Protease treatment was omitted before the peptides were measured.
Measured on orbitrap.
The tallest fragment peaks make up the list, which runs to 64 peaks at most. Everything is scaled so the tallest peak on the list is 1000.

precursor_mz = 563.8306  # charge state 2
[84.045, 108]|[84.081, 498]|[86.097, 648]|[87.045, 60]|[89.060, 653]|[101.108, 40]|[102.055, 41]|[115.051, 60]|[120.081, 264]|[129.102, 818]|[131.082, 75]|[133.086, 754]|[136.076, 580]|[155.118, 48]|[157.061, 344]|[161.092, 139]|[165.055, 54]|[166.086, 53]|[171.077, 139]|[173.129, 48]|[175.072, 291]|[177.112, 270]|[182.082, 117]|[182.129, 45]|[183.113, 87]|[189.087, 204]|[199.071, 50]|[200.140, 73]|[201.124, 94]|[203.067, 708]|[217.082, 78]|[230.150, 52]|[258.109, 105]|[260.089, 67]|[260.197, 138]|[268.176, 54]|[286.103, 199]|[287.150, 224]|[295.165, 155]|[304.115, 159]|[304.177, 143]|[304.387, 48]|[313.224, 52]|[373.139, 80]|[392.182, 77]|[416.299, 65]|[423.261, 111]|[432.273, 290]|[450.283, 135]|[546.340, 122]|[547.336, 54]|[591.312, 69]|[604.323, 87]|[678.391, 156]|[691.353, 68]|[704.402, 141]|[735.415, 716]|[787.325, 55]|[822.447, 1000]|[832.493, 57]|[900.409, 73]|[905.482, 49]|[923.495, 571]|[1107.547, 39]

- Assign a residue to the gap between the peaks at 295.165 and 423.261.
  A residue mass of 128.095, that of lysine (K), matches the observed gap of 128.096.

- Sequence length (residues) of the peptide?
  It has 9 residues.

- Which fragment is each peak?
  86.097 (immonium L/I); 136.076 (immonium Y); 84.081 (immonium K-NH3); 295.165 (y2); 704.402 (b6); 423.261 (y3); 183.113 (b2-NH3); 200.140 (b2); 591.312 (b5); 832.493 (b7); 313.224 (b3); 182.129 (b2-H2O); 101.108 (a1)

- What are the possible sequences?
  KAIDYIKYL (0.99)

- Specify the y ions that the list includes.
  y2 and y3.

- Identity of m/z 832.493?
  Peak at m/z 832.493, assigned b7: the first 7 residues (KAIDYIK), charge 1+.

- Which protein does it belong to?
  Sterol regulatory element-binding protein 2 (SREBF2, Q12772), residues 372 to 380.